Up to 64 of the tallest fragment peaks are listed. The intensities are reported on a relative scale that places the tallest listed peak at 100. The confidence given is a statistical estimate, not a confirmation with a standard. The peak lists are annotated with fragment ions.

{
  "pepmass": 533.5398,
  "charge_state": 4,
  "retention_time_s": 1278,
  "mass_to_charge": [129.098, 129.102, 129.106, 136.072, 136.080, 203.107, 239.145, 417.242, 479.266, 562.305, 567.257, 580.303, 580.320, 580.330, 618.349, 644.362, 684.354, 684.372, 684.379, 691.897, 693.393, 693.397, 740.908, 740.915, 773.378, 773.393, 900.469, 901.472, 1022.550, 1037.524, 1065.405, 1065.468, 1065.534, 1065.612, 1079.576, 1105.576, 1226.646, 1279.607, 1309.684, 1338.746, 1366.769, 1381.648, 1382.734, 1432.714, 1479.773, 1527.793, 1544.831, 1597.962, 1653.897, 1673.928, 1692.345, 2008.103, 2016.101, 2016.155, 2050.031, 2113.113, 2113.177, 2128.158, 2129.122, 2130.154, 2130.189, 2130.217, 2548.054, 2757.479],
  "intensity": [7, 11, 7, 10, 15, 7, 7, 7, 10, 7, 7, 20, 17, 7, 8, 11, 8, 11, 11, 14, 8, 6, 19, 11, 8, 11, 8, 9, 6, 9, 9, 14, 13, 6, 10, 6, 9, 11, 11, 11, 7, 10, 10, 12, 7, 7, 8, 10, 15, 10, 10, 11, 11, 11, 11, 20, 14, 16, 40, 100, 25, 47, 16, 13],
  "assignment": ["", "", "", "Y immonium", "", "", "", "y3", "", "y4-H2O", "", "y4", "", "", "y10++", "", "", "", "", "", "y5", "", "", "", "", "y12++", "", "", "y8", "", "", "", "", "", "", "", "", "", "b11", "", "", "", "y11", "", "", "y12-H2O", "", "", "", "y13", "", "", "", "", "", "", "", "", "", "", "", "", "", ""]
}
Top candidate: NSQKKYFGRSLELYREL (0.90)
PTMs: none
Share of listed intensity explained: 14%
Backbone bonds with an ion: 9 of 16
Protein: Ribonuclease T2 (RNASET2, O00584)
Protein positions: 129-145
Observed mass: 2130.130 Da
Residues the ladder does not order: N1-K4, G8-R9, S10-L11, R15-L17

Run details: In terms of species, the sample is from Homo sapiens. Recorded for this sample: run type: fraction series; strain: IHW09043; material: HLA-homozygous B lymphoblastoid cells; medium: RPMI with 15% fetal bovine serum and sodium pyruvate; extract: HLA-DQ-bound peptides (SPVL3 antibody affinity eluate); fraction: RP-HPLC fraction 22. The peptides under study were measured in the absence of a protease digestion step. Instrument: TripleTOF 5600.